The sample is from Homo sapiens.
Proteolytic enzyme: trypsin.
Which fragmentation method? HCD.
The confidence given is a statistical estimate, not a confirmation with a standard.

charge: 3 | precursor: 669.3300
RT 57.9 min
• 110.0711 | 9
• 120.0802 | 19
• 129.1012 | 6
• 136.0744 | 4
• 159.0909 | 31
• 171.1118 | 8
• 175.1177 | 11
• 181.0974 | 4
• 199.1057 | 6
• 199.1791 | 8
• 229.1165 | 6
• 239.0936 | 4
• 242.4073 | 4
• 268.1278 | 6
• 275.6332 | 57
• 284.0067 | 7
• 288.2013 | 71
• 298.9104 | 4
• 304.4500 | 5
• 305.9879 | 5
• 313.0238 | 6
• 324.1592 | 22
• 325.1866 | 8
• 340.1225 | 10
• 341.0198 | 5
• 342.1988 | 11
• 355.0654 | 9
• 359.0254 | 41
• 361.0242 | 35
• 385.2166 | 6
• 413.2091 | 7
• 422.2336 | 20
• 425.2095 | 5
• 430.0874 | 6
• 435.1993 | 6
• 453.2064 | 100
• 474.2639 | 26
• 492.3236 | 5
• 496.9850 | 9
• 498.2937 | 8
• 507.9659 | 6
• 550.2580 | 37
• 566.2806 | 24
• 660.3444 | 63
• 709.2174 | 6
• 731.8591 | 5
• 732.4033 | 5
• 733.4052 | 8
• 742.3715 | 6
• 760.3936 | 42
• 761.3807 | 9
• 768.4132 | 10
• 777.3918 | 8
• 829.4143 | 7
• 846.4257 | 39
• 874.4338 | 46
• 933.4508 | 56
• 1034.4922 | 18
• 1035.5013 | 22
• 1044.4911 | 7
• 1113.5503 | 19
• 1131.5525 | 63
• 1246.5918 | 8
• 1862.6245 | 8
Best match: HSDLPPLNPTSWWADLR at M+1 [75%] / HSDLPPLN[Deamidated]PTSWWADLR [15%]
The extra dalton could be deamidation or an isotope peak.
From protein: Protein spinster homolog 1 (SPNS1, Q9H2V7)
Precursor neutral mass: 2004.968 Da (M+1 peak)
What each peak is for the leading candidate: {"imm. H": 110.0711, "imm. W": 159.0909, "int(PT-28)": 171.1118, "y1": 175.1177, "int(PT-18)": 181.0974, "int(PT)": 199.1057, "int(DL)": 229.1165, "b5^2": 275.6332, "y2": 288.2013, "b6^2": 324.1592, "int(PLN)": 325.1866, "b3": 340.1225, "y3-18": 385.2166, "int(PPLN)": 422.2336, "a4": 425.2095, "b4-18": 435.1993, "b4": 453.2064, "y4": 474.2639, "b5": 550.2580, "y9^2": 566.2806, "y5": 660.3444, "a7": 732.4033, "a7 M+1": 733.4052, "b7": 760.3936, "y6": 846.4257, "b8": 874.4338, "y7": 933.4508, "y8": 1034.4922, "y8 M+1": 1035.5013, "y9-18": 1113.5503, "y9": 1131.5525}